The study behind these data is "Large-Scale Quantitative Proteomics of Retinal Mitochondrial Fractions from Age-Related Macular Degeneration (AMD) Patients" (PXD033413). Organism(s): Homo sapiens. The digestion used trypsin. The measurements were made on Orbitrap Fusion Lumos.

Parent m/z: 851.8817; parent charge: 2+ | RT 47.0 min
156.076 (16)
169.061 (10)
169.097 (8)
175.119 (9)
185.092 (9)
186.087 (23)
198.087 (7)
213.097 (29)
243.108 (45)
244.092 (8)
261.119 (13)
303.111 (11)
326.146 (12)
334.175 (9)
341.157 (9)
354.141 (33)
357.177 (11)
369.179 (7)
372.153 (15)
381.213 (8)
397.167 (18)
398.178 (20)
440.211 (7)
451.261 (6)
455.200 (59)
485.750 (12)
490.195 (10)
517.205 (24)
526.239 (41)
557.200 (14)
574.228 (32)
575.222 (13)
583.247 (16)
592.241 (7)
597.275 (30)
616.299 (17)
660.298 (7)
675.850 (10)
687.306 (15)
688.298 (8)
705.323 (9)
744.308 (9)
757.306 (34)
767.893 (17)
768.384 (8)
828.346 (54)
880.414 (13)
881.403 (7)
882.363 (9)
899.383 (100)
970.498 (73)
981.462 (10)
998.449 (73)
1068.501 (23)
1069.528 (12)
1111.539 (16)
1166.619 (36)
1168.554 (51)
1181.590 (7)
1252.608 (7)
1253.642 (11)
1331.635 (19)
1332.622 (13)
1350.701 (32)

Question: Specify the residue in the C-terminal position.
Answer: Residue: histidine (H).

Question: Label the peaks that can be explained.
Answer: y1 +H = 156.076; y2 +G = 213.097; y3 +Q = 341.157; y4 +G = 398.178; y5 +G = 455.200; y6 +A = 526.239; y7 +A = 597.275; y8 +C(cam) = 757.306; y9 +A = 828.346; y10 +A = 899.383; y11 +V = 998.449; y12 +L = 1111.539; y13 +G = 1168.554; y14 +Y = 1331.635; b3 +EGG = 244.092; b4 +Q = 372.153; b6 +YG = 592.241; b7 +L = 705.323; y10-NH3 = 882.363; b2-H2O = 169.061; b4-H2O = 354.141; b5-H2O = 517.205; b6-H2O = 574.228; b7-H2O = 687.306; b7-NH3 = 688.298; internal-GQ = 186.087; internal-GGQ = 243.108; internal-AAC(cam) = 303.111; internal-YGL = 334.175

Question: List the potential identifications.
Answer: EGGQYGLVAAC(cam)AAGGQGH
Match confidence: 99%

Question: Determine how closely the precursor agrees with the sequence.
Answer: Theory gives m/z 851.8837; the error is then -2.4 ppm.

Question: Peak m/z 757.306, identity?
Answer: Peak m/z 757.306 -> y8: the last 8 residues (CAAGGQGH), charge 1+.